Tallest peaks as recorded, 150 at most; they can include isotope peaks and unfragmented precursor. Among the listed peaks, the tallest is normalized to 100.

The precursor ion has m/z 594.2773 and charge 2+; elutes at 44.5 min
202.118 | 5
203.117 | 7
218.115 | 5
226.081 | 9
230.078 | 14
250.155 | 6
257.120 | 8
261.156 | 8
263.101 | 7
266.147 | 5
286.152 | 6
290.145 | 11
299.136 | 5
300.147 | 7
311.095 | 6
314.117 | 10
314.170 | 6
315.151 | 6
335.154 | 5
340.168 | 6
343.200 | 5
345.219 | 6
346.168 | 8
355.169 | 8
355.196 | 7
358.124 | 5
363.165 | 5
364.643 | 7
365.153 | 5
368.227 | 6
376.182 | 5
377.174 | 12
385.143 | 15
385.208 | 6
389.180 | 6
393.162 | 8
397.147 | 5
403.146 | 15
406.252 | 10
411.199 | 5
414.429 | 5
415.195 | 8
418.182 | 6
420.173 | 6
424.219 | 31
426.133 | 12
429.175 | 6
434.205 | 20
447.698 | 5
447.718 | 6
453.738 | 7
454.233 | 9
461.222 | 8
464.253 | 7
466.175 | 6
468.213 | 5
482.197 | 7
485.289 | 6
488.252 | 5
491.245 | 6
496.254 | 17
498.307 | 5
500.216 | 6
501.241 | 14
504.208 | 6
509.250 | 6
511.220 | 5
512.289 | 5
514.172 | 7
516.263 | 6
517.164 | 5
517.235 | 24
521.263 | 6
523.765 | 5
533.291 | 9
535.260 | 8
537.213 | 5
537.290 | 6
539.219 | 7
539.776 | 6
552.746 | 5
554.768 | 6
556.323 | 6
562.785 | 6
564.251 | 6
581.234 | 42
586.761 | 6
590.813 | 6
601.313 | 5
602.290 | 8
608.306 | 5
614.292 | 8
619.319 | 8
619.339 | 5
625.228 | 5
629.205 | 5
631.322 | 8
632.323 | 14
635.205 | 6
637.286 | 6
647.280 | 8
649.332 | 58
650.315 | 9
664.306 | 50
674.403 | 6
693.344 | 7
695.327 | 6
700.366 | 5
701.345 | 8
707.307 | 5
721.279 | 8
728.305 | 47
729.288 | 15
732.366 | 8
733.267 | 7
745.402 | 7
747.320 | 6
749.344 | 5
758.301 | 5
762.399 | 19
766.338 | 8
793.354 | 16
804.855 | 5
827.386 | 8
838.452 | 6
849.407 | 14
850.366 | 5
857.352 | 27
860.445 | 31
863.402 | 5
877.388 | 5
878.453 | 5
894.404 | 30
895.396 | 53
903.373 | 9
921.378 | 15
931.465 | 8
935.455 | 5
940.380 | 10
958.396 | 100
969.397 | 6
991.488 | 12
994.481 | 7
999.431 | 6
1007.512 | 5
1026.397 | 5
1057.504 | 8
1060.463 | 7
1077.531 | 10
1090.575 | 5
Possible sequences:
1. YM(ox)DLPQYNK | fairly confident
PTMs: oxidation on M2 | Elemental formula: C53H78N12O17S | Monoisotopic mass: 1186.5329 Da | Precursor mass error: +6.0 ppm | Explained intensity: 8% | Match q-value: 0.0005 | From protein: Putative dipeptidyl aminopeptidase C2E11.08 (SPAC2E11.08, O14073) | Residues: 686-694 | Residues the ladder does not order: Y1-D3, P5-Q6, N8-K9
Peak labels: y2 (261.16); y3 (424.22); y5 (649.33); b3 (426.13); b4 (539.22); a4 (511.22)
Another precursor seems to contribute: MVTEFGM(ox)SDR, 2+, precursor 594.75. Ions: y2 (290.15); y5 (581.23); y6 (728.31); y7 (857.35); y8 (958.40)

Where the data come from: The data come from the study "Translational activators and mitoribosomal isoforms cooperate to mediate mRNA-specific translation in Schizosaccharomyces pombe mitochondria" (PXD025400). The sample material stems from Schizosaccharomyces pombe 927. The study identifies translational activators (Cbp7, Cbp8) and partners controlling Cytb and Cox1 synthesis in fission yeast mitochondria. cMyc-tagged Cbp7, Mrh5 and Ppr4 were immunoprecipitated from mitochondrial extracts, with an untagged wild type as control, and co-purifying proteins were identified by LC-MS/MS. Digested with trypsin. Instrument = timsTOF Pro.